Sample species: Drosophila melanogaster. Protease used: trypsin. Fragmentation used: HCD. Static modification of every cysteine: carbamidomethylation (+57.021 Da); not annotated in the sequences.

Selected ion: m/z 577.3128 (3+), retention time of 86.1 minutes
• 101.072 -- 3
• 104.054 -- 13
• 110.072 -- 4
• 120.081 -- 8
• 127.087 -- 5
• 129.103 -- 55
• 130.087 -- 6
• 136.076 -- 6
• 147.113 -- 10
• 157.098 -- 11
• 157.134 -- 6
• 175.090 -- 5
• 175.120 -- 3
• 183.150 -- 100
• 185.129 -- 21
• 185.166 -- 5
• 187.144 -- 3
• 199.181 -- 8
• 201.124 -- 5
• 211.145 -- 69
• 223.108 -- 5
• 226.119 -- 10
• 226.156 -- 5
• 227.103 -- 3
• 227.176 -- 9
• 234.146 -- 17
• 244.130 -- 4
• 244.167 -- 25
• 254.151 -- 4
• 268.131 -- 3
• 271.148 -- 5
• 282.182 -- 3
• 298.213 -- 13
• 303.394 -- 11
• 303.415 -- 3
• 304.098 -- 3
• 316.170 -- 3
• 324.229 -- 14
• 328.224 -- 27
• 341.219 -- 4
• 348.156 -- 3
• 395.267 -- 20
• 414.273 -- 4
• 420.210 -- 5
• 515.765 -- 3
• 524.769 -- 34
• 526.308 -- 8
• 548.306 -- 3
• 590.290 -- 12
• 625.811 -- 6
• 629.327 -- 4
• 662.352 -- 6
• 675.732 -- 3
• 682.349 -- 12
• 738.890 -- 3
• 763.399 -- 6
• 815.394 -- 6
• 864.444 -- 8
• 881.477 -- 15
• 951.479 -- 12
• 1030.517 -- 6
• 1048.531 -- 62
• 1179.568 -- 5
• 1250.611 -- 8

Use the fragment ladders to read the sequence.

Charge 3+ and m/z 577.3128 put the neutral mass of the precursor at 1728.917 Da.

Stepping through the y ions from the C-terminus, beginning from water plus a proton (19.018):
y1 147.113: +128.095 = K
y2 234.146: +87.033 = S
y? 420.210: +186.064 = possibly W, or A + D, or E + G
y? 548.306: +128.096 = K
y? 662.352: +114.046 = N
y? 763.399: +101.047 = T
y? 864.444: +101.045 = T
y? 951.479: +87.035 = S
y? 1048.531: +97.052 = P
y? 1179.568: +131.037 = M
y? 1250.611: +71.043 = A
From the last y ion to the intact peptide (MH+): 479.31 = an unresolved gap

We read the b series from the N-terminus, starting from a proton (1.007):
b? 157.098: +156.091 = possibly R, or G + V
b? 254.151: +97.053 = P

The complement of y 1250.611 lies 226.17 from b 254.151: perhaps L/I + L/I

Reading, N- to C-terminus: (156.091 Da)P(226.17 Da)AMPSTTNK(186.064 Da)SK (unresolved stretches are given as masses).

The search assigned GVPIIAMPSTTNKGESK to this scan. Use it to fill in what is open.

Gap 156.091 -> GV (156.090)
Gap 226.17 -> II (226.168)
Gap 186.064 -> GE (186.064)
Its calculated mass is 1728.908 Da, and the precursor gives 1728.917.

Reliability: 99%
Peak assignments:
147.113 y1+ +K
234.146 y2+ +S
420.210 y4+ +GE
548.306 y5+ +K
662.352 y6+ +N
763.399 y7+ +T
864.444 y8+ +T
951.479 y9+ +S
1048.531 y10+ +P
524.769 y10++
1179.568 y11+ +M
590.290 y11++
1250.611 y12+ +A
625.811 y12++
682.349 y13++ +I
738.890 y14++ +I
157.098 b2+ +GV
254.151 b3+ +P
130.087 y1-NH3+
1030.517 y10-H2O+
515.765 y10-H2O++
129.103 a2+
226.156 a3+
157.134 int(IA-CO)
183.150 int(PI-CO)
185.129 int(IA)
199.181 int(II-CO)
211.145 int(PI)
227.176 int(II)
298.213 int(IIA)
316.170 int(IAM)
324.229 int(PII)
395.267 int(PIIA)
526.308 int(PIIAM)
629.327 int(PSTTNK)
104.054 Imm-M